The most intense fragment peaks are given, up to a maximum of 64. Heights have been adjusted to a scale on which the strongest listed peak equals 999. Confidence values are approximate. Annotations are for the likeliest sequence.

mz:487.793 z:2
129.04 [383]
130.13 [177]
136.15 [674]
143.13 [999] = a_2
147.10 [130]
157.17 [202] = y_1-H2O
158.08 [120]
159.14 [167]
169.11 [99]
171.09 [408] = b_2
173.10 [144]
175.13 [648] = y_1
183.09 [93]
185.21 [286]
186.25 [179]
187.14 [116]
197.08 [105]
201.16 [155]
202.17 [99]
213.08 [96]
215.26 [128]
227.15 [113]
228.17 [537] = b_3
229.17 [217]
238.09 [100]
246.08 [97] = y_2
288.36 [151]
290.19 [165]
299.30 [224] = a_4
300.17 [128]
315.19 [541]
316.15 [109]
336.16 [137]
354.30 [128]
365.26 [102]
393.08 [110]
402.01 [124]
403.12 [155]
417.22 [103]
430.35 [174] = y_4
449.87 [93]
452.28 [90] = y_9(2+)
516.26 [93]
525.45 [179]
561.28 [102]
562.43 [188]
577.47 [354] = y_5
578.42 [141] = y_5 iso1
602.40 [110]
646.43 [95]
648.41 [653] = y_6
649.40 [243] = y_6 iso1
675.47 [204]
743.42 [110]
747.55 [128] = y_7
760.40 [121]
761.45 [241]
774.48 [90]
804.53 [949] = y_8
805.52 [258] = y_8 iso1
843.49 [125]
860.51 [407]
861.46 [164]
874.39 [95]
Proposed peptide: AVGVAFAIAR
Estimated confidence: confident, 99%
Other contenders: none close
Mods: none
Chemical formula: C45H75N13O11
Theoretical neutral mass: 973.5709 Da
Bonds covered: 8 of 9
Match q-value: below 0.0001
From protein: Transketolase, central region (MSMEG_2467, A0QV69)
Taxon: Mycolicibacterium smegmatis
Measured neutral mass: 973.571 Da
Stretches of unproven order: A7-I8

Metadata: The sample originates from Mycolicibacterium smegmatis. Enzymatic digestion was performed using trypsin. Acquisition was done on Orbitrap Fusion. Low-resolution MS/MS; allow 0.5 m/z on fragment masses.